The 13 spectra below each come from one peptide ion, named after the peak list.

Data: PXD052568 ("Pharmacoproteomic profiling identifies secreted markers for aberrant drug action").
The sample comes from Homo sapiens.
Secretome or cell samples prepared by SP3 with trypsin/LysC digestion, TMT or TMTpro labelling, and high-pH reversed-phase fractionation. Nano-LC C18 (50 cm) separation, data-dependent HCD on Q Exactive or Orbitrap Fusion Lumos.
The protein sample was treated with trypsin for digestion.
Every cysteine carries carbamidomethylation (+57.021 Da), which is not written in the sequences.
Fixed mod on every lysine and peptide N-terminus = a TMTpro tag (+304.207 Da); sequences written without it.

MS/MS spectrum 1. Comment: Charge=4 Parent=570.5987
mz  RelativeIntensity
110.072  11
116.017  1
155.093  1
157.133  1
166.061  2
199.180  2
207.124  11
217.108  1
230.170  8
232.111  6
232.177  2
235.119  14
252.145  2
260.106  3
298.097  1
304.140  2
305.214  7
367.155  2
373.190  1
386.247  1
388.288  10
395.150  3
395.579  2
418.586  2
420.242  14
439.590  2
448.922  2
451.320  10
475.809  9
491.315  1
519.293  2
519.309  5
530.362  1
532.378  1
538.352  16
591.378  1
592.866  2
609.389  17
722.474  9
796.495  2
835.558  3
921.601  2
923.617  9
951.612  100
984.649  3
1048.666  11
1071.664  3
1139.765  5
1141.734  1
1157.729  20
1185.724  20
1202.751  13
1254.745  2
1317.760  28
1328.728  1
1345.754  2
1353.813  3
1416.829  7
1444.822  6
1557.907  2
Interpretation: DVKPHCVLLASK (almost certain, 99%)
Modified residues: only the fixed ones | Calculated monoisotopic mass: 2278.3653 Da | Intensity explained: 79% | Order not fixed by the main ion series: none
What each peak is: 951.612 [b3], 1317.760 [a6], 1157.729 [a5], 1185.724 [b5], 609.389 [y3], 538.352 [y2], 235.119 [PH internal], 420.242 [b1], 1048.666 [b4], 207.124 [PH-28 internal], 110.072 [immonium H], 451.320 [y1], 923.617 [a3], 722.474 [y4], 305.214 [whole tag], 1416.829 [a7], 1444.822 [b7], 232.111 [CV-28 internal], 519.309 [b2], 260.106 [CV internal], 395.150 [PHC internal], 835.558 [y5], 1557.907 [b8], 1345.754 [b6], 530.362 [KP internal], 532.378 [VK internal], 1328.728 [b6-17], 298.097 [HC internal], 373.190 [CVL internal], 491.315 [a2], 591.378 [y3-18]

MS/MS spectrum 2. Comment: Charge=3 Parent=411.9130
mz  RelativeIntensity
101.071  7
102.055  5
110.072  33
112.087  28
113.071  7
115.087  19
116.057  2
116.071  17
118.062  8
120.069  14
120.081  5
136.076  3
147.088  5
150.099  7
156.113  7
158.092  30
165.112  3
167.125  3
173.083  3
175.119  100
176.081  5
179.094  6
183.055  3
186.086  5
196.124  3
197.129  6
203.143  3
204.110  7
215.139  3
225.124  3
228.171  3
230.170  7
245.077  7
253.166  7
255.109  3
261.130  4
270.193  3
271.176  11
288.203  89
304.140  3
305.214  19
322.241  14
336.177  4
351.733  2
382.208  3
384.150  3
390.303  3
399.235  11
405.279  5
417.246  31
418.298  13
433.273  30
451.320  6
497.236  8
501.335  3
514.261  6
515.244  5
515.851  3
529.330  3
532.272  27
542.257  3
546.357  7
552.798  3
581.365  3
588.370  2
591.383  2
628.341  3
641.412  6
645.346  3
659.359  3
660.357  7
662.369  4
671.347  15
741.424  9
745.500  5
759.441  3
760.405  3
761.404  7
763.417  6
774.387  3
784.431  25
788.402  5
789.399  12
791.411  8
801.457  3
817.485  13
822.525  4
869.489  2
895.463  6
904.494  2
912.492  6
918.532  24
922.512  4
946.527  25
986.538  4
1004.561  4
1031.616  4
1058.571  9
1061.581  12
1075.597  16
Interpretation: QLRDELR (almost certain, 99%)
Modified residues: only the fixed ones | Calculated monoisotopic mass: 1232.7162 Da | Intensity explained: 55% | Order not fixed by the main ion series: none
What each peak is: 175.119 [y1], 288.203 [y2], 417.246 [y3], 158.092 [y1-17], 433.273 [b1], 112.087 [immonium R-17], 532.272 [y4], 946.527 [b5], 784.431 [y6-17], 918.532 [a5], 305.214 [whole tag], 671.347 [y5-17], 817.485 [b4], 271.176 [y2-17], 399.235 [y3-18], 546.357 [b2], 101.071 [immonium Q], 245.077 [DE internal], 514.261 [y4-18], 515.244 [y4-17], 405.279 [a1], 102.055 [immonium E], 336.177 [y5-17^2+], 801.457 [y6], 529.330 [b2-17], 270.193 [y2-18], 351.733 [b3^2+]

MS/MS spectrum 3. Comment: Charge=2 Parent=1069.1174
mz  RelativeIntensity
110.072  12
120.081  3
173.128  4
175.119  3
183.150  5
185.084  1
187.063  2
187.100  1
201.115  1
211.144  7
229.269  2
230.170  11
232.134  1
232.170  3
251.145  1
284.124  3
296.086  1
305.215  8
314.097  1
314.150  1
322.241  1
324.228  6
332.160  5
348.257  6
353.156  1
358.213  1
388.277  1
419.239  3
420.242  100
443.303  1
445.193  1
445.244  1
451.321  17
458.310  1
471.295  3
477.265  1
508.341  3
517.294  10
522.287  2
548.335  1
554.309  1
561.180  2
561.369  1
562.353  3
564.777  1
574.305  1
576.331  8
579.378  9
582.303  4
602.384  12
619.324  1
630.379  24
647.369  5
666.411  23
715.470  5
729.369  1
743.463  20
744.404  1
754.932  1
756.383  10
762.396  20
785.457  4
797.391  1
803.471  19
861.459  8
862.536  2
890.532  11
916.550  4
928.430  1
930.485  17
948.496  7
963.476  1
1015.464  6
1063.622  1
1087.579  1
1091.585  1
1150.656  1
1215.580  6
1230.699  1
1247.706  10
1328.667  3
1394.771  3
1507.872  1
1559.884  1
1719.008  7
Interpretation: DPILFPSFIHSQK (almost certain, 99%)
Modified residues: only the fixed ones | Calculated monoisotopic mass: 2136.2229 Da | Intensity explained: 66% | Order not fixed by the main ion series: none
What each peak is: 420.242 [b1], 630.379 [b3], 666.411 [y3], 743.463 [b4], 803.471 [y4], 451.321 [y1], 110.072 [immonium H], 602.384 [a3], 890.532 [b5], 517.294 [b2], 1247.706 [y8], 579.378 [y2], 305.215 [whole tag], 211.144 [PI internal], 324.228 [PIL internal], 332.160 [FPS internal], 183.150 [PI-28 internal], 715.470 [a4], 582.303 [PSFIH internal], 916.550 [y5], 785.457 [y4-18], 120.081 [immonium F], 562.353 [y2-17], 1394.771 [y9], 471.295 [PILF internal], 862.536 [a5], 445.244 [LFPS internal], 314.150 [FPS-18 internal], 561.369 [y2-18], 1150.656 [y7], 1063.622 [y6], 1507.872 [y10], 358.213 [LFP internal], 353.156 [HSQ internal]

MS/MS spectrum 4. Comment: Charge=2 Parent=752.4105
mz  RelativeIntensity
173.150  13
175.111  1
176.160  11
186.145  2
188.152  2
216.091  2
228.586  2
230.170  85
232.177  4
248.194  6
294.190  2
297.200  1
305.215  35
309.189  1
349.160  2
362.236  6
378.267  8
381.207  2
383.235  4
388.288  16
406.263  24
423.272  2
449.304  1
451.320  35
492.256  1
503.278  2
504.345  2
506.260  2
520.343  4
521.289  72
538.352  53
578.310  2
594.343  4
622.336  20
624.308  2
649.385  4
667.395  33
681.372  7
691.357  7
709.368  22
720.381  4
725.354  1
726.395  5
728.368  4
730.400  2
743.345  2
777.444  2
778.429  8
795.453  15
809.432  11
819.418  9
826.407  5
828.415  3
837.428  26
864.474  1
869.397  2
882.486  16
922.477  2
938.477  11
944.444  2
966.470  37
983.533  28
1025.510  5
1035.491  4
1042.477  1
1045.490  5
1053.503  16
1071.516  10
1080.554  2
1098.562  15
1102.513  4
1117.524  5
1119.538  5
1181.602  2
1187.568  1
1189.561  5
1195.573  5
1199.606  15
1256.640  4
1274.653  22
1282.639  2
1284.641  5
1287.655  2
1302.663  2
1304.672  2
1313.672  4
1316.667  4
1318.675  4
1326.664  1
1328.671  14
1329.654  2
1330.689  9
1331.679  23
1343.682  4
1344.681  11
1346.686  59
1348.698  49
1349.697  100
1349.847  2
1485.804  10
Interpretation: TDTSQESK (almost certain, 99%)
Modified residues: only the fixed ones | Calculated monoisotopic mass: 1502.8073 Da | Intensity explained: 47% | Order not fixed by the main ion series: none
What each peak is: 521.289 [b2], 538.352 [y2], 966.470 [b6], 451.320 [y1], 305.215 [whole tag], 667.395 [y3], 983.533 [y6], 837.428 [b5], 406.263 [b1], 709.368 [b4], 622.336 [b3], 882.486 [y5], 1053.503 [b7], 795.453 [y4], 1098.562 [y7], 809.432 [a5], 938.477 [a6], 819.418 [b5-18], 778.429 [y4-17], 378.267 [a1], 691.357 [b4-18], 681.372 [a4], 1025.510 [a7], 649.385 [y3-18], 594.343 [a3], 1035.491 [b7-18], 520.343 [y2-18], 503.278 [b2-18], 1080.554 [y7-18], 777.444 [y4-18], 864.474 [y5-18]

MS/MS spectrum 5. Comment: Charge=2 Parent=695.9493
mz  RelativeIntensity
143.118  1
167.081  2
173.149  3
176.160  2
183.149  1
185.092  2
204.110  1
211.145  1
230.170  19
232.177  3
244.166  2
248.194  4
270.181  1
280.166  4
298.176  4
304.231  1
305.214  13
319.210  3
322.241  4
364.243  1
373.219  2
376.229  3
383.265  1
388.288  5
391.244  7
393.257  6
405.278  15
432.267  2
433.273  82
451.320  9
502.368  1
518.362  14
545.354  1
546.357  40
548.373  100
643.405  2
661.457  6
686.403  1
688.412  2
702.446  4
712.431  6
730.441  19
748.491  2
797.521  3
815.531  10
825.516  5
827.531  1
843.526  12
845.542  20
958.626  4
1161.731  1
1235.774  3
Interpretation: QLPSIPK (almost certain, 99%)
Modified residues: only the fixed ones | Calculated monoisotopic mass: 1389.8841 Da | Intensity explained: 82% | Order not fixed by the main ion series: none
What each peak is: 548.373 [y2], 433.273 [b1], 546.357 [b2], 845.542 [y5], 730.441 [b4], 405.278 [a1], 518.362 [a2], 305.214 [whole tag], 843.526 [b5], 815.531 [a5], 451.320 [y1], 712.431 [b4-18], 661.457 [y3], 825.516 [b5-18], 280.166 [LPS-18 internal], 702.446 [a4], 958.626 [y6], 298.176 [LPS internal], 185.092 [PS internal], 643.405 [b3], 748.491 [y4], 167.081 [PS-18 internal], 827.531 [y5-18], 211.145 [LP internal], 183.149 [LP-28 internal]

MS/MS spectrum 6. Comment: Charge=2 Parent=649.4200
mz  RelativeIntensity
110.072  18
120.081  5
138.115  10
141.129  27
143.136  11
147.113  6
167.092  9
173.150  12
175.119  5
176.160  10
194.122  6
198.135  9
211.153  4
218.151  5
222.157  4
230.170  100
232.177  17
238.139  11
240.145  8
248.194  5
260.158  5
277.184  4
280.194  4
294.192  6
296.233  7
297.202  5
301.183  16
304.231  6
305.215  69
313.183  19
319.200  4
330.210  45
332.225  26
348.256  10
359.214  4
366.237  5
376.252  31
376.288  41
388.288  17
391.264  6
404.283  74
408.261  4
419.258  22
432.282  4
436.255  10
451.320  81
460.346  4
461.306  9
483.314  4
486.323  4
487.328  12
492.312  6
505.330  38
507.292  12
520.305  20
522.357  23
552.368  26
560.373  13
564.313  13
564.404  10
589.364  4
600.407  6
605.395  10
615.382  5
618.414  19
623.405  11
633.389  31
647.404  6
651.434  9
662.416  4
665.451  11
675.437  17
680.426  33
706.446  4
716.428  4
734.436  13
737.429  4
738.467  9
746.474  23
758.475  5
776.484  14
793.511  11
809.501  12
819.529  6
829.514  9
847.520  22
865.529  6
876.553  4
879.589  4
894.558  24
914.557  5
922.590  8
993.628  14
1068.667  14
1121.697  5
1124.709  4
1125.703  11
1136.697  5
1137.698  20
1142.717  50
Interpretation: VTLGTAK (almost certain, 99%)
Modified residues: only the fixed ones | Calculated monoisotopic mass: 1296.8262 Da | Intensity explained: 35% | Order not fixed by the main ion series: none
What each peak is: 451.320 [y1], 404.283 [b1], 305.215 [whole tag], 376.288 [a1], 505.330 [b2], 680.426 [y4], 894.558 [y6], 522.357 [y2], 847.520 [b6], 618.414 [b3], 675.437 [b4], 776.484 [b5], 623.405 [y3], 793.511 [y5], 605.395 [y3-18], 829.514 [b6-18], 819.529 [a6], 600.407 [b3-18], 758.475 [b5-18], 876.553 [y6-18], 662.416 [y4-18]

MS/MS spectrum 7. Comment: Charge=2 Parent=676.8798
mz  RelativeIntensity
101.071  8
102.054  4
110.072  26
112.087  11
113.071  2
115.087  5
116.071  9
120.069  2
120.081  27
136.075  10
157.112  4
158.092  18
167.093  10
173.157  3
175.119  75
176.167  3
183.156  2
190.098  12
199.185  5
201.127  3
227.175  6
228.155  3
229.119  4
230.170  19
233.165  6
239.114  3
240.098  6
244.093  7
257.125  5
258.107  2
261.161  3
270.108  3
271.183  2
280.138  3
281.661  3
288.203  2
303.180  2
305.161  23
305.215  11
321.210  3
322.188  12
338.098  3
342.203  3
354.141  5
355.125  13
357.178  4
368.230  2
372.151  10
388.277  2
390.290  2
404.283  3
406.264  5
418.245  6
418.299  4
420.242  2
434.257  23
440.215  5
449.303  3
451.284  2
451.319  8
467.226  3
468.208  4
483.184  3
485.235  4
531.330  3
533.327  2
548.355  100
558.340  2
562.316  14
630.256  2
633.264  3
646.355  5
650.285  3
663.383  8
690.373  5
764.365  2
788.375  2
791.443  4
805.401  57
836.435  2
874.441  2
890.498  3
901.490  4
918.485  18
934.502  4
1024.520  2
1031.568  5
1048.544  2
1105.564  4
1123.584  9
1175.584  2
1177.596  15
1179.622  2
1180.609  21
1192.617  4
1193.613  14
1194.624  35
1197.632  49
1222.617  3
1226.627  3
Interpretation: EQQDLLFR (almost certain, 99%)
Modified residues: only the fixed ones | Calculated monoisotopic mass: 1351.7421 Da | Intensity explained: 55% | Order not fixed by the main ion series: none
What each peak is: 548.355 [y4], 175.119 [y1], 805.401 [b4], 120.081 [immonium F], 305.161 [y2-17], 434.257 [b1], 158.092 [y1-17], 918.485 [b5], 562.316 [b2], 322.188 [y2], 112.087 [immonium R-17], 305.215 [whole tag], 372.151 [QQD internal], 663.383 [y5], 101.071 [immonium Q], 244.093 [QD internal], 227.175 [LL internal], 418.245 [y3-17], 233.165 [LF-28 internal], 406.264 [a1], 1031.568 [b6], 690.373 [b3], 257.125 [QQ internal], 646.355 [y5-17], 357.178 [QDL internal], 791.443 [y6], 229.119 [DL internal], 901.490 [y7-18], 102.054 [immonium E], 485.235 [QQDL internal], 261.161 [LF internal], 531.330 [y4-17], 342.203 [DLL internal], 788.375 [b4-17]

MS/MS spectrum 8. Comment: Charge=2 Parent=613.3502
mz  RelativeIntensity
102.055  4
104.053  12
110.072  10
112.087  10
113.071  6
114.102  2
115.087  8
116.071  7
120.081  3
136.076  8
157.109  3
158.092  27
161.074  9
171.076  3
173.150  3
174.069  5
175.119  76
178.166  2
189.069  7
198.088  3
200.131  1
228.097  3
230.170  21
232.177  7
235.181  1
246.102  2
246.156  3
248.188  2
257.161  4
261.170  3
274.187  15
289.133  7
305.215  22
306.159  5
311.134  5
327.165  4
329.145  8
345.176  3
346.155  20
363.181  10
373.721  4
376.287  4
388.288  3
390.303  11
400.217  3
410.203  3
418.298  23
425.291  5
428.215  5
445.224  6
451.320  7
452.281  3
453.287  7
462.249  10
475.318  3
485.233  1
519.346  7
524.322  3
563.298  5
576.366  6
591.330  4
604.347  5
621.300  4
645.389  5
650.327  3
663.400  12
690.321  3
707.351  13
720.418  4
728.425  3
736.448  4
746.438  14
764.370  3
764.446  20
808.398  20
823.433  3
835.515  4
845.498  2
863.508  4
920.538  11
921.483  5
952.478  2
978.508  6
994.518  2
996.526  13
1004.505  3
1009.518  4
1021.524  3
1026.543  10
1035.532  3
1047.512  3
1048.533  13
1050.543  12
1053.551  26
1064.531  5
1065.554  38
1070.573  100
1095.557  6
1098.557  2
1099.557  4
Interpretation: LTGSTVGMR (almost certain, 99%)
Modified residues: only the fixed ones | Calculated monoisotopic mass: 1224.6821 Da | Intensity explained: 44% | Order not fixed by the main ion series: none
What each peak is: 175.119 [y1], 158.092 [y1-17], 418.298 [b1], 305.215 [whole tag], 808.398 [y8], 346.155 [y3-17], 764.446 [b5], 746.438 [b5-18], 707.351 [y7], 663.400 [b4], 104.053 [immonium M], 920.538 [b7], 390.303 [a1], 462.249 [y4], 363.181 [y3], 112.087 [immonium R-17], 289.133 [y2-17], 519.346 [b2], 445.224 [y4-17], 576.366 [b3], 645.389 [b4-18], 604.347 [parent-18^2+], 563.298 [y5], 306.159 [y2], 863.508 [b6], 736.448 [a5], 835.515 [a6], 650.327 [y6], 157.109 [y1-18], 690.321 [y7-17], 345.176 [y7-18^2+], 845.498 [b6-18]

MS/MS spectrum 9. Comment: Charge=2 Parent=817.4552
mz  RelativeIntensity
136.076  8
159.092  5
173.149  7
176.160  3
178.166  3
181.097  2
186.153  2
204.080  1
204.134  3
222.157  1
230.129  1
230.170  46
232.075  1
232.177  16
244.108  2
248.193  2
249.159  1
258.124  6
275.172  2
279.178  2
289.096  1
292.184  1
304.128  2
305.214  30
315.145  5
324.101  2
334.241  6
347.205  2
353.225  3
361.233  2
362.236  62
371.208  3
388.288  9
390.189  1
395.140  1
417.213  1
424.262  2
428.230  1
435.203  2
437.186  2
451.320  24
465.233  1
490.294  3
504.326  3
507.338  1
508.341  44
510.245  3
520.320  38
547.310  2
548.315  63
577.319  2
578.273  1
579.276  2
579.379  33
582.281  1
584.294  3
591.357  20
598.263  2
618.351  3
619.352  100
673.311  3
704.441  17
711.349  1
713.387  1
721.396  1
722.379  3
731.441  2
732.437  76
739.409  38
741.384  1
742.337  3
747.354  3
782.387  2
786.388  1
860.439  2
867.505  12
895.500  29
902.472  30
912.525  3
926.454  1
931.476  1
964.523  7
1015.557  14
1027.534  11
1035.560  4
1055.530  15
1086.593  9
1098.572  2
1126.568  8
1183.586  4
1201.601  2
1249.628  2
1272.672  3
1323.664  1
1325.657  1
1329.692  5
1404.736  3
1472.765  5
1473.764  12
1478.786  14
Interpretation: GWALYCAGK (almost certain, 99%)
Modified residues: only the fixed ones | Calculated monoisotopic mass: 1632.8943 Da | Intensity explained: 76% | Order not fixed by the main ion series: none
What each peak is: 619.352 [b3], 732.437 [b4], 548.315 [b2], 362.236 [b1], 508.341 [y2], 520.320 [a2], 739.409 [y4], 579.379 [y3], 305.214 [whole tag], 902.472 [y5], 895.500 [b5], 451.320 [y1], 591.357 [a3], 704.441 [a4], 1055.530 [b6], 1015.557 [y6], 867.505 [a5], 1027.534 [a6], 1086.593 [y7], 136.076 [immonium Y], 1126.568 [b7], 334.241 [a1], 258.124 [WA internal], 159.092 [immonium W], 1183.586 [b8], 1272.672 [y8], 371.208 [WAL internal], 722.379 [y4-17], 324.101 [YC internal], 1098.572 [a7], 437.186 [LYC internal], 230.129 [WA-28 internal], 232.075 [CA internal], 721.396 [y4-18], 395.140 [YCA internal], 204.080 [CA-28 internal], 289.096 [CAG internal]

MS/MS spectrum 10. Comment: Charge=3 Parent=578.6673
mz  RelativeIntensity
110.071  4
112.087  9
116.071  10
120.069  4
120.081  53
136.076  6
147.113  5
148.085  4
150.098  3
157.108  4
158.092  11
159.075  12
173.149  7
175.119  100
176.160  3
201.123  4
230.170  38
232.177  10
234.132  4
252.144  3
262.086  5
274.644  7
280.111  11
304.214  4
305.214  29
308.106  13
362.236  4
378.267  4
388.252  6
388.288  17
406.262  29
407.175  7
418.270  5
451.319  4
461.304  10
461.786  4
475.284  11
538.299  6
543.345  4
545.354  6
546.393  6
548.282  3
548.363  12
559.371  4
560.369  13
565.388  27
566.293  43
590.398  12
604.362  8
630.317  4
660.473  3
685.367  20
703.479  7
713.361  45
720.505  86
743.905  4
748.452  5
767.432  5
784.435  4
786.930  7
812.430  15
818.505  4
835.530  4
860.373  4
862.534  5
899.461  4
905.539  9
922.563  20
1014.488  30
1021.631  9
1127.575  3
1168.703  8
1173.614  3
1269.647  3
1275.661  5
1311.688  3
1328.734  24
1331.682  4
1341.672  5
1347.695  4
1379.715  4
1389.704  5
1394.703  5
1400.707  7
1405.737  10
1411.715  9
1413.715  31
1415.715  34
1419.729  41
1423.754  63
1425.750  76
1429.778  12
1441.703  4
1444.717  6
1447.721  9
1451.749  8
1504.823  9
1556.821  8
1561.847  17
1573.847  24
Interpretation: TCFVSDLKR (almost certain, 99%)
Modified residues: only the fixed ones | Calculated monoisotopic mass: 1732.9791 Da | Intensity explained: 48% | Order not fixed by the main ion series: none
What each peak is: 175.119 [y1], 720.505 [y3], 120.081 [immonium F], 713.361 [b3], 566.293 [b2], 1014.488 [b6], 406.262 [b1], 305.214 [whole tag], 1328.734 [y8], 685.367 [a3], 922.563 [y5], 812.430 [b4], 308.106 [CF internal], 590.398 [y2-17], 280.111 [CF-28 internal], 158.092 [y1-17], 1021.631 [y6], 112.087 [immonium R-17], 905.539 [y5-17], 1168.703 [y7], 703.479 [y3-17], 407.175 [CFV internal], 546.393 [LK internal], 538.299 [a2], 748.452 [SDLK internal], 418.270 [y4^2+], 835.530 [y4], 818.505 [y4-17], 378.267 [a1], 784.435 [a4], 304.214 [y2^2+], 461.786 [y5^2+], 157.108 [y1-18], 899.461 [b5], 548.282 [b2-18], 1127.575 [b7]

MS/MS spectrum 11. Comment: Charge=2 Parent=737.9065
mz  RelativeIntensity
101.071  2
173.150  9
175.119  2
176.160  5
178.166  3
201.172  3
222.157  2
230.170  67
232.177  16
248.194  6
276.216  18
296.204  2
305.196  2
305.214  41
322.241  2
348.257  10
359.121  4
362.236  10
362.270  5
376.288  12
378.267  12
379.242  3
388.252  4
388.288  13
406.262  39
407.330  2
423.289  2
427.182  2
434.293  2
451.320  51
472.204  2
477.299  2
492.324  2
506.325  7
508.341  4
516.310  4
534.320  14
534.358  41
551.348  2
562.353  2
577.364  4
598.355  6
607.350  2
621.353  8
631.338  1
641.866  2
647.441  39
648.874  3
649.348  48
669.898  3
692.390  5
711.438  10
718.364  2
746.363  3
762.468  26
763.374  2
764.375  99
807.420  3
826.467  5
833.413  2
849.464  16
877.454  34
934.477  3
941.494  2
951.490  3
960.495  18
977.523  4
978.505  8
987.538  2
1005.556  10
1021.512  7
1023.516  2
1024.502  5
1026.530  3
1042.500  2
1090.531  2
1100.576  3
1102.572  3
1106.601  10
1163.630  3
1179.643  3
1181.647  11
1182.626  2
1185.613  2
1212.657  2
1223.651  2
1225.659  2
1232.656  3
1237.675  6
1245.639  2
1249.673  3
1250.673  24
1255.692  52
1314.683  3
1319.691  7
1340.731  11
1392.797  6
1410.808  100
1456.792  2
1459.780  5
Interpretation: TQDDLM(+15.99)K (almost certain, 99%)
Modified residues: oxidation on M6 | Calculated monoisotopic mass: 1473.7994 Da | Intensity explained: 51% | Order not fixed by the main ion series: none
What each peak is: 764.375 [b4], 451.320 [y1], 649.348 [b3], 534.358 [y2-64], 305.214 [whole tag], 647.441 [y3-64], 406.262 [b1], 877.454 [b5], 762.468 [y4-64], 960.495 [b6-64], 849.464 [a5], 534.320 [b2], 378.267 [a1], 1005.556 [y6-64], 711.438 [y3], 621.353 [a3], 506.325 [a2], 598.355 [y2], 1024.502 [b6], 826.467 [y4], 359.121 [QDD internal], 516.310 [b2-18], 746.363 [b4-18], 941.494 [y5], 101.071 [immonium Q], 472.204 [QDDL internal], 434.293 [y1-17], 631.338 [b3-18]

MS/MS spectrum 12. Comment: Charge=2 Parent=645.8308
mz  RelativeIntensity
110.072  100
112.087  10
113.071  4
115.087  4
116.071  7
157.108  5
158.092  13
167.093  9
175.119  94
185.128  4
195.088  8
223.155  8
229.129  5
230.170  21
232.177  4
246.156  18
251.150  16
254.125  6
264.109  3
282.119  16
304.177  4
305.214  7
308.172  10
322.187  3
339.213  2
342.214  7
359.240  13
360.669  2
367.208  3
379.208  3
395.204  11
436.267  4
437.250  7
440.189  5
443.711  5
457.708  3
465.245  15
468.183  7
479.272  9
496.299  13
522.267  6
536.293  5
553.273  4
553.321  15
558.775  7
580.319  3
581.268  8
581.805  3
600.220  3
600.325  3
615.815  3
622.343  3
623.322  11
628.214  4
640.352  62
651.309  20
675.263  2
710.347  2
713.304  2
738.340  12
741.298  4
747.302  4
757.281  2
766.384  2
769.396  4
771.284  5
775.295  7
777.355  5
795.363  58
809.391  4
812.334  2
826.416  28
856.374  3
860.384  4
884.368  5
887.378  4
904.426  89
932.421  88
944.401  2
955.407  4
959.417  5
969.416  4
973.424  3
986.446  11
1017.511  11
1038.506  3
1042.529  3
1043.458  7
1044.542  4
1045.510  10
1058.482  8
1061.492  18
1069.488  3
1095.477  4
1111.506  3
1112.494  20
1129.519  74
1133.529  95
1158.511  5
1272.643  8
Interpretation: CGESGHLAR (almost certain, 99%)
Modified residues: only the fixed ones | Calculated monoisotopic mass: 1289.6471 Da | Intensity explained: 65% | Order not fixed by the main ion series: none
What each peak is: 110.072 [immonium H], 175.119 [y1], 904.426 [a6], 932.421 [b6], 640.352 [y6], 795.363 [b5], 826.416 [y8], 651.309 [b3], 246.156 [y2], 282.119 [SGH internal], 251.150 [HL internal], 465.245 [b1], 553.321 [y5], 359.240 [y3], 496.299 [y4], 158.092 [y1-17], 738.340 [b4], 395.204 [SGHL internal], 1017.511 [a7], 308.172 [GHL internal], 1045.510 [b7], 112.087 [immonium R-17], 167.093 [GH-28 internal], 479.272 [y4-17], 195.088 [GH internal], 223.155 [HL-28 internal], 342.214 [y3-17], 305.214 [whole tag], 437.250 [a1], 558.775 [b8^2+], 522.267 [b2], 229.129 [y2-17], 157.108 [y1-18], 536.293 [y5-17], 777.355 [b5-18], 809.391 [y8-17], 769.396 [y7], 185.128 [LA internal], 379.208 [GHLA internal], 622.343 [y6-18], 264.109 [SGH-18 internal], 457.708 [b6-18^2+], 322.187 [HLA internal], 710.347 [a4]

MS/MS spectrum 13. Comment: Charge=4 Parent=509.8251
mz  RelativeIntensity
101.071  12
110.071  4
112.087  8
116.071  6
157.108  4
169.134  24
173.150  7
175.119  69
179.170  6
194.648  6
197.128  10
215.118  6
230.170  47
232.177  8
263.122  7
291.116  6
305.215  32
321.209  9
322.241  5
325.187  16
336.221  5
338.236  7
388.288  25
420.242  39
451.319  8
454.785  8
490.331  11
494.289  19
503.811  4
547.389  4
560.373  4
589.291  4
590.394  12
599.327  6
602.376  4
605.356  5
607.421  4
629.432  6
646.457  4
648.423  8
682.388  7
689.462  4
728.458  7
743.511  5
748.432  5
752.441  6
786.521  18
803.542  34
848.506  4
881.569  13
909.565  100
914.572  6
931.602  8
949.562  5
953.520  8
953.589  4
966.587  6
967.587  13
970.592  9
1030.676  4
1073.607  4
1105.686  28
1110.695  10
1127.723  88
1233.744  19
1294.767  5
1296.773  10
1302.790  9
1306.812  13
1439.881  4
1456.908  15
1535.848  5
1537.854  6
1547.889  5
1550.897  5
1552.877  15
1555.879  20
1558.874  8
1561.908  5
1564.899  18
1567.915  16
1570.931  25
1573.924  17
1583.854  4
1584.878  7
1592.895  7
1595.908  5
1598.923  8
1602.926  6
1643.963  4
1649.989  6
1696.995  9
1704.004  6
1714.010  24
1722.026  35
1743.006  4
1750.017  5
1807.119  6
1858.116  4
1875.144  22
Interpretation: DGKPVQPVKR (almost certain, 99%)
Modified residues: only the fixed ones | Calculated monoisotopic mass: 2035.2724 Da | Intensity explained: 43% | Order not fixed by the main ion series: G2-K3, P7-V8
What each peak is: 909.565 [b3], 1127.723 [y7], 175.119 [y1], 420.242 [b1], 803.542 [y4], 305.215 [whole tag], 1105.686 [b5], 1233.744 [b6], 786.521 [y4-17], 325.187 [PVQ internal], 881.569 [a3], 590.394 [y2-17], 101.071 [immonium Q], 1110.695 [y7-17], 112.087 [immonium R-17], 931.602 [y5], 914.572 [y5-17], 629.432 [KPV internal], 503.811 [b4^2+], 1030.676 [y6], 157.108 [y1-18], 689.462 [y3-17], 607.421 [y2]